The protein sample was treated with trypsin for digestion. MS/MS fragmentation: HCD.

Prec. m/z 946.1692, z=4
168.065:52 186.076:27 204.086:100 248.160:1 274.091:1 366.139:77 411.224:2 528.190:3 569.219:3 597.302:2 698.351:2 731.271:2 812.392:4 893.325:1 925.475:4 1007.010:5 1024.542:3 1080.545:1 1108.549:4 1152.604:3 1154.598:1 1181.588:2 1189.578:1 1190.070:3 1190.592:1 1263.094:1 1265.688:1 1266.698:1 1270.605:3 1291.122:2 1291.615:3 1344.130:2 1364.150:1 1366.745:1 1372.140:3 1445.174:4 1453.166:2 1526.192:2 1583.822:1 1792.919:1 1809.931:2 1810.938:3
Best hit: LNDTTLQVLNTWYTK, glycosylated (about 1972 Da of glycan, composition uncertain)
Assignment confidence: 0.90
Observed mass: 3780.648 Da
Peak labels: 168.065 oxonium HexNAc-2H2O | 186.076 oxonium HexNAc-H2O | 204.086 oxonium HexNAc | 248.160 y2 | 366.139 oxonium HexHexNAc | 411.224 y3 | 528.190 oxonium Hex2HexNAc | 597.302 y4 | 698.351 y5 | 812.392 y6 | 925.475 y7 | 1007.010 Y1 2+ | 1024.542 y8 | 1108.549 Y2 2+ | 1152.604 y9 | 1181.588 Y2+Fuc 2+ | 1189.578 Y3 2+ | 1190.070 Y3 2+ M+1 | 1265.688 y10 | 1266.698 y10 M+1 | 1270.605 Y4 2+ | 1366.745 y11 | 1809.931 Y0 | 1810.938 Y0 M+1